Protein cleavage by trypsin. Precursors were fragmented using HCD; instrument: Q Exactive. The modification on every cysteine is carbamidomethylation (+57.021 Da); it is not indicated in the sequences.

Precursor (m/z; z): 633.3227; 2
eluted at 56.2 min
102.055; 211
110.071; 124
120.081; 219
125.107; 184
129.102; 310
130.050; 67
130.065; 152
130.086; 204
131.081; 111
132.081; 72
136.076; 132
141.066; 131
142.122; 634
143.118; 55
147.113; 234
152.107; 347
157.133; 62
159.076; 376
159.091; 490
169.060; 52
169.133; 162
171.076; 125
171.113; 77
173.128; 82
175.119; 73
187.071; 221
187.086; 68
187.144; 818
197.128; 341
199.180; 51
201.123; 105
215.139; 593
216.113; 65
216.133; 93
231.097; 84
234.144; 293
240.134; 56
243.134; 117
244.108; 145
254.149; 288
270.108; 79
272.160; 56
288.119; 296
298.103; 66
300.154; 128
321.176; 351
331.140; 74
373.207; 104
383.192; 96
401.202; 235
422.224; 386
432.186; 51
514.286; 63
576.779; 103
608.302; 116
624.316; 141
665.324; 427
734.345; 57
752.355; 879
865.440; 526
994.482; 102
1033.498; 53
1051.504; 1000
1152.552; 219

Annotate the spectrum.
147.113 y1; 234.144 y2; 321.176 y3; 422.224 y4; 608.302 y5; 665.324 y6; 752.355 y7; 865.440 y8; 994.482 y9; 1051.504 y10; 1152.552 y11; 576.779 y11²⁺; 215.139 b2; 272.160 b3; 401.202 b4; 514.286 b5; 129.102 y1-H2O; 130.086 y1-NH3; 216.133 y2-H2O; 734.345 y7-H2O; 1033.498 y10-H2O; 197.128 b2-H2O; 254.149 b3-H2O; 383.192 b4-H2O; 187.144 a2; 373.207 a4; 624.316 prec-H2O²⁺; 131.081 TG-CO internal; 141.066 TG-H2O internal; 159.076 TG internal; 169.060 GE-H2O internal; 173.128 LS-CO internal; 187.071 GE internal; 201.123 LS internal; 216.113 GW-CO internal; 243.134 EL internal; 244.108 GW internal; 270.108 TGE-H2O internal; 288.119 TGE internal; 300.154 GEL internal; 331.140 SGW internal; 432.186 SGWT internal; 102.055 immonium E; 159.091 immonium W

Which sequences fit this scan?
LTGELSGWTSSK (99%)

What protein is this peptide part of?
Aconitate hydratase, mitochondrial (bma-aco-2.5, A0A0J9Y9D6), residues 233 to 244.